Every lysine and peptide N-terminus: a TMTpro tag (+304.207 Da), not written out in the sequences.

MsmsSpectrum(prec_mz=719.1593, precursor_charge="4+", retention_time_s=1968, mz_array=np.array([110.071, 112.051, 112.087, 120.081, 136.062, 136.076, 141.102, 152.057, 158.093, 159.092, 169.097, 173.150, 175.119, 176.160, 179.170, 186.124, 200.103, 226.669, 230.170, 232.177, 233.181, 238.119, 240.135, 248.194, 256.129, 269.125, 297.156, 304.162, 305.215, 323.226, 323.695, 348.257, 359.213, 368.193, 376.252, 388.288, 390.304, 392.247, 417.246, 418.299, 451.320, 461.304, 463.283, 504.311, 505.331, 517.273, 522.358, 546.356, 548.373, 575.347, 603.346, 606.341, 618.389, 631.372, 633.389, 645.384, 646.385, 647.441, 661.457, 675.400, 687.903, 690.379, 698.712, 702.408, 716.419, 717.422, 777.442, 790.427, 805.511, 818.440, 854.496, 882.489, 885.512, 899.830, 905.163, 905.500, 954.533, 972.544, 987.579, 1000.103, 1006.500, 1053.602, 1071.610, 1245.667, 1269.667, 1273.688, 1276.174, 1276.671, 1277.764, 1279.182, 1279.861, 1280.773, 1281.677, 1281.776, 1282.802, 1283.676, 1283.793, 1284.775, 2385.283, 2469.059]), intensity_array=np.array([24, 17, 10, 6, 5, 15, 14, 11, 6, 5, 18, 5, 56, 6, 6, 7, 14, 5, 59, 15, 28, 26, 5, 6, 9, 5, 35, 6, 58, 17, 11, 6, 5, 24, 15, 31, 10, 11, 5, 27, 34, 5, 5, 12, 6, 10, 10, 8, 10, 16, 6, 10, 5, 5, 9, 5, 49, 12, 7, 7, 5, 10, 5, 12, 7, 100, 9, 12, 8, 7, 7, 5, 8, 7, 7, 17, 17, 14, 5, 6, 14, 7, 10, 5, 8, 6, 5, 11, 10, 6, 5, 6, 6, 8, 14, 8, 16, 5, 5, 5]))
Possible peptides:
1. LQEDTDKANKQSSVLER 90%
Theoretical neutral mass: 2872.6076 Da
Precursor mass error: +0.2 ppm
Matched intensity: 19%
Bonds covered: 11 of 16
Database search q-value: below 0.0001
Assigned peaks: y1 175.12; y2 304.16; y3 417.25; y5 603.35; y6 690.38; y7 818.44; b1 418.30; b2 546.36; b3 675.40; b4 790.43; b6 1006.50; y1-NH3 158.09; a1 390.30; imm(R-NH3) 112.09; whole tag 305.22

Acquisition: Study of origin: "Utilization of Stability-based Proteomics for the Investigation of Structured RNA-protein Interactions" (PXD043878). This sample is of Homo sapiens origin. Recorded for this sample: strain: LNCaP; material: nuclear lysate. The peptides come from proteins digested with trypsin. Instrument: Orbitrap Exploris 480; fragmentation: HCD.